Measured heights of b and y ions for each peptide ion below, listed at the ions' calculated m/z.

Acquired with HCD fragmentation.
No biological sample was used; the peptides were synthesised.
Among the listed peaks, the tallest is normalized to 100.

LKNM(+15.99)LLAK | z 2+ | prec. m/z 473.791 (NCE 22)
147.1128 19 y1
218.1499 20 y2
242.1863 36 b2
331.2340 5 y3
353.2018 1 y6 2+
356.2292 3 b3
365.2200 1 b6 2+
400.7386 1 b7 2+
417.2493 64 y7 2+
444.3181 3 y4
503.2646 2 b4
591.3535 5 y5
616.3487 3 b5
705.3964 100 y6
729.4327 10 b6
800.4698 12 b7
833.4913 5 y7

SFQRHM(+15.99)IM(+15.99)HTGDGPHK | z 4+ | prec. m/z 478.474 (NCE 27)
147.1128 43 y1
235.1077 18 b2
328.6668 15 b5 2+
356.1747 21 y7 2+
400.8516 17 b9 3+
402.1845 7 b6 2+
434.5341 24 b10 3+
438.2459 35 y4
458.7265 18 b7 2+
464.8764 11 y12 3+
491.8836 15 b12 3+
510.8907 11 b13 3+
516.9102 14 y13 3+
519.2674 7 b4
543.2416 15 b14 3+
553.2729 16 y5
559.5963 100 y14 3+
588.9280 23 b15 3+
600.7737 47 b9 2+
608.6191 14 y15 3+
610.2944 46 y6
628.2816 14 y11 2+
656.3263 7 b5
711.3420 17 y7
765.8325 26 b13 2+
814.3588 12 b14 2+

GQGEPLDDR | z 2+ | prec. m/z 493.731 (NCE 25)
175.1190 4 y1
186.0873 38 b2
243.1088 10 b3
290.1459 8 y2
308.1585 9 y5 2+
372.1514 15 b4
372.6798 1 y6 2+
405.1729 4 y3
465.2198 1 y8 2+
518.2569 3 y4
582.2882 1 b6
615.3097 100 y5
697.3151 1 b7
744.3522 5 y6
801.3737 65 y7

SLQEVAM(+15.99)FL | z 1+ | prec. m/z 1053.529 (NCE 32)
201.1234 18 b2
279.1703 18 y2
329.1819 48 b3
426.2057 32 y3
458.2245 100 b4
497.2428 9 y4
557.2930 28 b5
596.3112 3 y5
628.3301 30 b6
725.3538 3 y6
775.3655 11 b7
853.4124 2 y7
922.4339 3 b8

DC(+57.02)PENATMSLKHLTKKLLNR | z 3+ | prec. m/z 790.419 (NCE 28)
175.1190 7 y1
276.0649 28 b2
561.8589 4 y9 2+
625.9064 4 y10 2+
643.4250 2 y5
682.4484 2 y11 2+
725.9645 4 y12 2+
791.4847 6 y13 2+
842.0085 19 y14 2+
872.5676 4 y7
877.5271 12 y15 2+
934.5486 26 y16 2+
999.0699 12 y17 2+
1047.5962 100 y18 2+
1122.7106 4 y9

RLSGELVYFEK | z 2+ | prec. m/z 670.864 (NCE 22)
147.1128 100 y1
270.1924 4 b2
276.1554 79 y2
378.2242 10 b7 2+
423.2238 71 y3
459.7558 39 b8 2+
533.2900 20 b9 2+
543.2885 14 b5
586.2871 66 y4
597.8113 11 b10 2+
656.3726 19 b6
685.3555 12 y5
755.4410 89 b7
798.4396 10 y6
918.5043 78 b8
1065.5728 58 b9
1184.6198 9 y10
1194.6154 85 b10

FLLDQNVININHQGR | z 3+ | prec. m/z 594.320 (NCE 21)
175.1190 1 y1
232.1404 1 y2
261.1598 27 b2
306.1541 1 y5 2+
360.1990 1 y3
362.6961 1 y6 2+
374.2438 4 b3
419.7176 1 y7 2+
476.2596 2 y8 2+
489.2708 2 b4
497.2579 1 y4
525.7938 1 y9 2+
582.8152 6 y10 2+
611.3008 1 y5
617.3293 1 b5
646.8445 8 y11 2+
704.3580 31 y12 2+
711.3804 1 b12 2+
724.3849 1 y6
731.3723 1 b6
760.9000 100 y13 2+
775.4097 1 b13 2+
817.4421 6 y14 2+
830.4407 1 b7
838.4278 1 y7
951.5119 1 y8
1057.5676 1 b9

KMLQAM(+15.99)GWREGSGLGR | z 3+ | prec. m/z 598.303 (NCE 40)
175.1190 100 y1
232.1404 11 y2
260.1427 10 b2
402.2459 9 y4
416.2252 6 y8 2+
489.2780 7 y5
537.7756 21 y10 2+
546.2994 31 y6
646.8118 13 y12 2+
675.3420 30 y7
767.3832 17 y14 2+
832.9034 11 y15 2+

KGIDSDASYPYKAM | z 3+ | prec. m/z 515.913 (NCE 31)
150.0583 11 y1
299.2078 2 b3
305.1569 80 y5 2+
349.1904 25 y3
386.6885 7 y6 2+
414.2347 5 b4
501.2667 3 b5
512.2537 17 y4
609.3065 100 y5
616.2937 22 b6
687.3308 24 b7
772.3698 8 y6
774.3629 63 b8
937.4261 14 b9